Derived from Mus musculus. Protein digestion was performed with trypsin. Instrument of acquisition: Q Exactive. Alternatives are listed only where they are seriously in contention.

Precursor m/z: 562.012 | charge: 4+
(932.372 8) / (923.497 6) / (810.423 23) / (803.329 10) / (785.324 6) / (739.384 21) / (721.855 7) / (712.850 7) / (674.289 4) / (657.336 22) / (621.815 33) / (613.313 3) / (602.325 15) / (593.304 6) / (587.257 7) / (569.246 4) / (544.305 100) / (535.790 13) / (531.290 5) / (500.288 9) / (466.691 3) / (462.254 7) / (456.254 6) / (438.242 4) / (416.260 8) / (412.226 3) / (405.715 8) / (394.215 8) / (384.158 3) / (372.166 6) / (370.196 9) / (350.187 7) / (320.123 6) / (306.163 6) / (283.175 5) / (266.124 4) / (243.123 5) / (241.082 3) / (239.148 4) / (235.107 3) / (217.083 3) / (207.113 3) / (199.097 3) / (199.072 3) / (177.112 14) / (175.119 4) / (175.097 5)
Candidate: SFHQSSEEAGDFLAHADLQR (0.99)
Modified residues: none; Formula: C96H141N29O34; Matched intensity: 58%; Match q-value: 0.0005; Species: Mus musculus; Measured neutral mass: 2244.019 Da; Order not shown by the fragments: S1-F2, Q4-S5, L18-Q19
Fragment ions: 175.119 (y1), 199.072 (int. SE-H2O), 207.113 (a2), 217.083 (int. SE), 235.107 (b2), 266.124 (int. HQ), 320.123 (int. GDF), 370.196 (y6 2+), 372.166 (b3), 405.715 (y7 2+), 416.260 (y3), 462.254 (y8 2+), 466.691 (b8 2+), 531.290 (y4), 535.790 (y9 2+), 569.246 (b5-H2O), 587.257 (b5), 593.304 (y10 2+), 602.325 (y5), 621.815 (y11 2+), 657.336 (y12 2+), 674.289 (b6), 712.850 (y13-H2O 2+), 721.855 (y13 2+), 739.384 (y6), 785.324 (b7-H2O), 803.329 (b7), 810.423 (y7), 923.497 (y8), 932.372 (b8)